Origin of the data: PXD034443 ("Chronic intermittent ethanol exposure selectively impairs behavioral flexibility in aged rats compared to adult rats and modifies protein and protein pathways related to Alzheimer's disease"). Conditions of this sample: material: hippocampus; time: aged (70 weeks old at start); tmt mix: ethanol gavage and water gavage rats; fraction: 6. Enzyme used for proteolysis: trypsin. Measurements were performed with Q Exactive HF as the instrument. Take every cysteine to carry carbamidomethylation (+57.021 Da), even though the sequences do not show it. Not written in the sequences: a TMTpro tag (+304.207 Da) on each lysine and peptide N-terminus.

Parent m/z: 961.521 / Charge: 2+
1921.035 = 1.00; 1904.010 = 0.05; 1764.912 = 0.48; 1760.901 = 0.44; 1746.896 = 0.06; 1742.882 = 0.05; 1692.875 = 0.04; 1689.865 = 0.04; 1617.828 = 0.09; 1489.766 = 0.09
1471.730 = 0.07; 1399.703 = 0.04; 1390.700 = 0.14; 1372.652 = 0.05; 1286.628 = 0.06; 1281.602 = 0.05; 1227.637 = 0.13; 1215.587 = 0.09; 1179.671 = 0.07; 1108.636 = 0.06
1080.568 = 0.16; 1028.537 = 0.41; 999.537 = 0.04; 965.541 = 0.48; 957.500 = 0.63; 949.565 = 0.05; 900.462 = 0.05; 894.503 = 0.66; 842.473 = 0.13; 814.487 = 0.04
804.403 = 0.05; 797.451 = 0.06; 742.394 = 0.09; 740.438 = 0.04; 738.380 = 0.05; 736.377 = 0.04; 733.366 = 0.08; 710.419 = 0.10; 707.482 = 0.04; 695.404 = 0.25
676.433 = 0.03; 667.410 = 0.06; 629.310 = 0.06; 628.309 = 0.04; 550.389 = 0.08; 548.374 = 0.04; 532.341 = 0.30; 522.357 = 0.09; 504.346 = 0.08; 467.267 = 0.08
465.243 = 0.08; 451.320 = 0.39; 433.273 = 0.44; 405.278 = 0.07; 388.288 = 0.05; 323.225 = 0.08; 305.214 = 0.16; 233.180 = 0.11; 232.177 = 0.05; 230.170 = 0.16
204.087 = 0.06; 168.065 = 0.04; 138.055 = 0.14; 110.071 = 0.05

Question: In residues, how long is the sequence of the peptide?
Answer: Number of residues: 11.

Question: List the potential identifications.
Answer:
1. QVYFDAPSCVK: firm, 99%

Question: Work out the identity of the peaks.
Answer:
894.50	y(5)
957.50	b(5)
965.54	y(6)
433.27	b(1)
1028.54	b(6)
451.32	y(1)
532.34	b(2)
695.40	b(3)
305.21	tag ion
1080.57	y(7)
1390.70	y(9)
1227.64	y(8)
842.47	b(4)
710.42	y(3)
1489.77	y(10)
550.39	y(2)
504.35	a(2)
1471.73	b(10)
405.28	a(1)
667.41	a(3)
797.45	y(4)
1372.65	b(9)
736.38	y(10)-H2O^2+

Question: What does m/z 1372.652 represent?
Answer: Ion: b(9). m/z: 1372.652. Corresponds to the first 9 residues (QVYFDAPSC), charge 1+.